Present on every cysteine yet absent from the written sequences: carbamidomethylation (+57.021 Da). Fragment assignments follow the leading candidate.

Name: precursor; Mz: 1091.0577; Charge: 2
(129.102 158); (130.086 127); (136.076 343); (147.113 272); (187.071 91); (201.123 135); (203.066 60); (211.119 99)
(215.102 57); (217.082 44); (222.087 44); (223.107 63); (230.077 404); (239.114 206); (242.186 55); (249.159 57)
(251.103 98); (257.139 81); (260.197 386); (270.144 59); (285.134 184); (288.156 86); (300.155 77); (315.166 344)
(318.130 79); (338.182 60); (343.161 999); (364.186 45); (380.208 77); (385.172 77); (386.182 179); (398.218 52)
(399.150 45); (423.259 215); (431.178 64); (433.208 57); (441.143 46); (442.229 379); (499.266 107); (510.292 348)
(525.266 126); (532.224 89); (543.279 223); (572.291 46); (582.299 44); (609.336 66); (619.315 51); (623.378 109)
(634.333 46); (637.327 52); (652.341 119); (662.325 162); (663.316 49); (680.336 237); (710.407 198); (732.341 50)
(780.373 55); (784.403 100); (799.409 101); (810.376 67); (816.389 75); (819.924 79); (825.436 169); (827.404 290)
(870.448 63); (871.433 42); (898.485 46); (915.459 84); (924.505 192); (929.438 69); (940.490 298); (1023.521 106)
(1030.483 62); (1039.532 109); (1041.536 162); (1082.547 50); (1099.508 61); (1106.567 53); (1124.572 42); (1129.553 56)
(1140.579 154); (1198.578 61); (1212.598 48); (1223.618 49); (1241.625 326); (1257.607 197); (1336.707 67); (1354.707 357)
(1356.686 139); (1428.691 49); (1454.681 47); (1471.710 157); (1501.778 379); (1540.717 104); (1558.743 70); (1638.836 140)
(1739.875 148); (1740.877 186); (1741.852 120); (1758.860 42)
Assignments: 147.113 -> y1 | 260.197 -> y2 | 423.259 -> y3 | 510.292 -> y4 | 623.378 -> y5 | 710.407 -> y6 | 825.436 -> y7 | 924.505 -> y8 | 1039.532 -> y9 | 1140.579 -> y10 | 1241.625 -> y11 | 1354.707 -> y12 | 1501.778 -> y13 | 1638.836 -> y14 | 819.924 -> y14(2+) | 1739.875 -> y15 | 870.448 -> y15(2+) | 230.077 -> b2 | 343.161 -> b3 | 442.229 -> b4 | 543.279 -> b5 | 680.336 -> b6 | 827.404 -> b7 | 940.490 -> b8 | 1041.536 -> b9 | 1257.607 -> b11 | 1356.686 -> b12 | 1471.710 -> b13 | 1558.743 -> b14 | 1758.860 -> b16 | 129.102 -> y1-18 | 130.086 -> y1-17 | 242.186 -> y2-18 | 1223.618 -> y11-18 | 1336.707 -> y12-18 | 525.266 -> b5-18 | 662.325 -> b6-18 | 1023.521 -> b9-18 | 1124.572 -> b10-18 | 1540.717 -> b14-18 | 315.166 -> a3 | 652.341 -> a6 | 799.409 -> a7 | 1082.547 -> precursor-17(2+) | 201.123 -> internal VT | 203.066 -> internal DS | 211.119 -> internal TH-28 | 215.102 -> internal DV | 217.082 -> internal TD | 223.107 -> internal SY-28 | 239.114 -> internal TH | 251.103 -> internal SY | 257.139 -> internal HF-28 | 270.144 -> internal SLS-18 | 285.134 -> internal HF | 288.156 -> internal SLS | 318.130 -> internal TTD | 338.182 -> internal VTH | 364.186 -> internal LSY | 386.182 -> internal THF | 398.218 -> internal HFL | 431.178 -> internal TDVD | 499.266 -> internal THFL | 136.076 -> imm Y | 1740.877 -> y15 isotope
Candidates:
1. (carb)-GELVTHFLTTDVDSLSYLK | 0.99
Modified residues: carbamylation on the N-terminus | Formula: C98H153N23O33 | Precursor mass error: +0.3 ppm | Intensity explained: 84% | Backbone bonds with an ion: 17 of 18 | Order not shown by the fragments: G1-E2

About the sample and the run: The material is from Homo sapiens. Sample details: clinical group: histologically normal; time: adult; material: CD4+ T cells; extract: basic reversed-phase peptide fractionation; method: basic reversed-phase fractionation, LTQ Orbitrap Elite; fraction: 13. Digestion protease: trypsin. Method used for fragmentation: HCD.